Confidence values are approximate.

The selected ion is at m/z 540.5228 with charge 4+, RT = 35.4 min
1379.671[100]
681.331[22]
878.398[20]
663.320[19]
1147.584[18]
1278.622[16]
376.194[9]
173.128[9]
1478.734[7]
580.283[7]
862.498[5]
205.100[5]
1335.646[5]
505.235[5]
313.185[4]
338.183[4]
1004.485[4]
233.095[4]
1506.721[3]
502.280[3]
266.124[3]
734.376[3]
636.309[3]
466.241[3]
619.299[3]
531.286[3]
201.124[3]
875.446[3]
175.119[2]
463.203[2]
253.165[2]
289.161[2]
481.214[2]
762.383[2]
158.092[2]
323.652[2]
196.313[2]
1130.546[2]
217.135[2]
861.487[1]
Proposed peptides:
1. TVHQNTVTMLRPFEESGGR 99%
Modified residues: none | Chemical formula: C91H147N29O30S | Bond coverage: 13 of 18 | Taxon: Sordaria macrospora | Neutral mass: 2158.062 Da
Labelled peaks:
158.092,y1-NH3
173.128,a2
175.119,y1
201.124,b2
205.100,internal TM-CO
233.095,internal TM
266.124,internal HQ
289.161,y3
338.183,b3
376.194,y4
466.241,b4
481.214,internal HQNT
502.280,internal TMLR
505.235,y5
580.283,b5
663.320,b6-H2O
681.331,b6
762.383,b7-H2O
878.398,y8
1130.546,y10-NH3
1147.584,y10
1278.622,y11
1379.671,y12
1478.734,y13

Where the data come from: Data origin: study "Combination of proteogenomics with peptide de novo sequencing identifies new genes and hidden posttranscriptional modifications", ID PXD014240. Species: Sordaria macrospora. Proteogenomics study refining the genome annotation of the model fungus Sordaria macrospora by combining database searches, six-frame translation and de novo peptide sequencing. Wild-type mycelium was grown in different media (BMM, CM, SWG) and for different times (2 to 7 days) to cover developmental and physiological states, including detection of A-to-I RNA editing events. The sample: strain: R19027 (wild type); genotype: wild type; genome: PRJNA391581; material: mycelium; time: 7 days; medium: BMM liquid medium; method: trypsin digestion, pH 8. Protease for the digest: trypsin.